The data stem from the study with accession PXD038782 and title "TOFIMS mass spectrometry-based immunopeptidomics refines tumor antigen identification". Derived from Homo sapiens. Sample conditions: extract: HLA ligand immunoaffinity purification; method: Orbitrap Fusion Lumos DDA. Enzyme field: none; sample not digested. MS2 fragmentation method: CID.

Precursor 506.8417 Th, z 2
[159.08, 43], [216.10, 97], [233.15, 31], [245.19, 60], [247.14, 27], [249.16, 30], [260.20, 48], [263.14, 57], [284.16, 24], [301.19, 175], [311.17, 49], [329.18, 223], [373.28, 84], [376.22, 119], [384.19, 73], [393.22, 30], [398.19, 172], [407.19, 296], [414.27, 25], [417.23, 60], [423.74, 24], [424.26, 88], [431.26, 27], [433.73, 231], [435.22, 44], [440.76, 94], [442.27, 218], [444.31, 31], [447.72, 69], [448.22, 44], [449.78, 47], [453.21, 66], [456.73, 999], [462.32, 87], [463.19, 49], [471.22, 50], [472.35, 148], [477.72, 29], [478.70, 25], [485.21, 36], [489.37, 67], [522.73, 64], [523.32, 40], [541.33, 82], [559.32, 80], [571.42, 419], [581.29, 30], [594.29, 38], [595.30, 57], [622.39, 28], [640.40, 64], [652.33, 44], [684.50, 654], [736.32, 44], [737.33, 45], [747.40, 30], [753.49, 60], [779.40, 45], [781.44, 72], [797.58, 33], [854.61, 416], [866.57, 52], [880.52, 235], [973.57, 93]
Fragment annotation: y2 260.20; y3 373.28; y4 472.35; y5 571.42; y6 684.50; y7 797.58; y8 854.61; b2 159.08; b3 216.10; b4 329.18; b5 442.27; b6 541.33; b7 640.40; b8 753.49; b9 866.57; b4-18 311.17; b5-18 424.26; b6-18 523.32; b7-18 622.39; a4 301.19; a5 414.27
Potential peptides:
1. SAGLLVVILK (0.99)
Modifications: none
Elemental formula: C48H89N11O12
Theoretical neutral mass: 1011.6692 Da
Error: -0.4 ppm
Backbone bonds with an ion: 8 of 9
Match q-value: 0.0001
Protein match: Phospholipid-transporting ATPase ABCA1 (ABCA1, O95477)
Residues: 696-705
Taxon: Homo sapiens
Neutral mass: 1011.669 Da